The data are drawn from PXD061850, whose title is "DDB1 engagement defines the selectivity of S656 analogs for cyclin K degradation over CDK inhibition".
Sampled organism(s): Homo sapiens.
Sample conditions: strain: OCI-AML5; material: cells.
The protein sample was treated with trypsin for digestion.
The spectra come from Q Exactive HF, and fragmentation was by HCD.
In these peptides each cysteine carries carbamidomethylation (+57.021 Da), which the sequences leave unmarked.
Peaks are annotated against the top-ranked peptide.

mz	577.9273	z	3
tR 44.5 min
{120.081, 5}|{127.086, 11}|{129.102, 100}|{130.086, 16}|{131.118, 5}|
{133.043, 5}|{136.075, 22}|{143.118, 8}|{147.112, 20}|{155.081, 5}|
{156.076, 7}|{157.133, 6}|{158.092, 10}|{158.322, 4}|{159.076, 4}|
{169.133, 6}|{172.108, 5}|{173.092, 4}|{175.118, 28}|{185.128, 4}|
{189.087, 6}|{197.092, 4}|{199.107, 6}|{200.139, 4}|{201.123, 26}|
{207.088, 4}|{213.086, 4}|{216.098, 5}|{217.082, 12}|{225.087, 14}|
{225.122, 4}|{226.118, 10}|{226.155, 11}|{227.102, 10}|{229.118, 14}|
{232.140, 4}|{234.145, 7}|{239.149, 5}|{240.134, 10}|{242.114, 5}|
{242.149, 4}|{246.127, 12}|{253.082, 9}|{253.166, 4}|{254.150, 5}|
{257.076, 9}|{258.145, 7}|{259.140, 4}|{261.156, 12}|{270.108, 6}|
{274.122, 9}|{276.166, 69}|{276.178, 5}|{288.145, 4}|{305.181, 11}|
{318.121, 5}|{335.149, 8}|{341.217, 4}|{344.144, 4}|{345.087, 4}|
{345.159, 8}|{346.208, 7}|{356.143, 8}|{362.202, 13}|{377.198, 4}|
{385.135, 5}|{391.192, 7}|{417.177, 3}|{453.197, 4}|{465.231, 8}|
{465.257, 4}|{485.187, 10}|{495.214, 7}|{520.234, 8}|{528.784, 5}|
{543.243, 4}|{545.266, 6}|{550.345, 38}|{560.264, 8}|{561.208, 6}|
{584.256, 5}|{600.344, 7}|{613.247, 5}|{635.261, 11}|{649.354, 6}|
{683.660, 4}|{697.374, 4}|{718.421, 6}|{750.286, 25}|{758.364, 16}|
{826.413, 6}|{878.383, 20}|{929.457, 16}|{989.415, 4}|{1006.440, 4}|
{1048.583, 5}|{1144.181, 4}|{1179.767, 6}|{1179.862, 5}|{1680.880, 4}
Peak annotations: 127.086: a1, 155.081: b1, 158.092: y1-NH3, 175.118: y1, 242.114: a2, 253.082: b2-NH3, 259.140: y2-NH3, 270.108: b2, 276.166: y2, 344.144: int DDI, 385.135: b3, 391.192: y3, 495.214: y8-NH3²⁺, 520.234: y4, 560.264: y9²⁺, 613.247: b5, 635.261: y5, 750.286: y6, 878.383: y7, 989.415: y8-NH3, 1006.440: y8
Assignment: (+26)-QDDIDLQKDDEDTR
ID confidence: 0.90
Modified residues: an acetaldehyde adduct on the N-terminus | Theoretical neutral mass: 1730.7595 Da | Share of listed intensity explained: 27% | Protein: Telomeric repeat-binding factor 2-interacting protein 1 (TERF2IP, Q9NYB0) | Protein positions: 365-378 | Species: Homo sapiens | Observed mass: 1730.760 Da